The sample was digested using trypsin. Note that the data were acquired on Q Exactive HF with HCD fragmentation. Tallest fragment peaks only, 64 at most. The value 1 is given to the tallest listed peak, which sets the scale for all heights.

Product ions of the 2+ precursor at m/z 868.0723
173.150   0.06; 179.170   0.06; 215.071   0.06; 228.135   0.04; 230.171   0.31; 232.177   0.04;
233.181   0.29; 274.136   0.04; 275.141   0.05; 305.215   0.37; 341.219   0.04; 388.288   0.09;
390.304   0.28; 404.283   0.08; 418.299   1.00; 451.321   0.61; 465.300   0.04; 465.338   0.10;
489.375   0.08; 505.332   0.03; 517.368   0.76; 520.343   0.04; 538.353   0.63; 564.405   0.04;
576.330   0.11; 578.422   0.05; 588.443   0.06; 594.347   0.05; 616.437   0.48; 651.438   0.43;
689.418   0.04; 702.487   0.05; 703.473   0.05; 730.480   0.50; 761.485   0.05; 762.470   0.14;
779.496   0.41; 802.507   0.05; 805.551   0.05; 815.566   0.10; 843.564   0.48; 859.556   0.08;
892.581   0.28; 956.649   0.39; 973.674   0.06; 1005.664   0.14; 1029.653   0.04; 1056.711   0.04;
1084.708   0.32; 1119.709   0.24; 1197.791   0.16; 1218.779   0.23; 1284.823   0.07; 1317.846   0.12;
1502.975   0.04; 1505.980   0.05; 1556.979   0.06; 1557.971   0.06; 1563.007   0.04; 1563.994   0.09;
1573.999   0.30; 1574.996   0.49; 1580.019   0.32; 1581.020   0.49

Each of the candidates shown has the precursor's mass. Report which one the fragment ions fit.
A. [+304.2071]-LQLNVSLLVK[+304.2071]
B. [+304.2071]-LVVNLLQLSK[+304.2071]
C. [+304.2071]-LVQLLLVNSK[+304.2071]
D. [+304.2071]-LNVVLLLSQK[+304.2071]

(B)
The b and y ion matches total 4 for A, 18 for B, 8 for C and 10 for D.

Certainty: 99%
Ions assigned:
418.299 b1
517.368 b2
538.353 y2
451.321 y1
730.480 b4
843.564 b5
616.437 b3
651.438 y3
779.496 y4
956.649 b6
305.215 tag ion
1084.708 b7
892.581 y5
390.304 a1
1119.709 y7
1218.779 y8
1197.791 b8
762.470 y4-NH3
1005.664 y6
1317.846 y9
815.566 a5
859.556 prec-NH3^2
489.375 a2
1284.823 b9
588.443 a3
702.487 a4
761.485 y4-H2O
341.219 NLL internal
228.135 NL internal
1056.711 a7
520.343 y2-H2O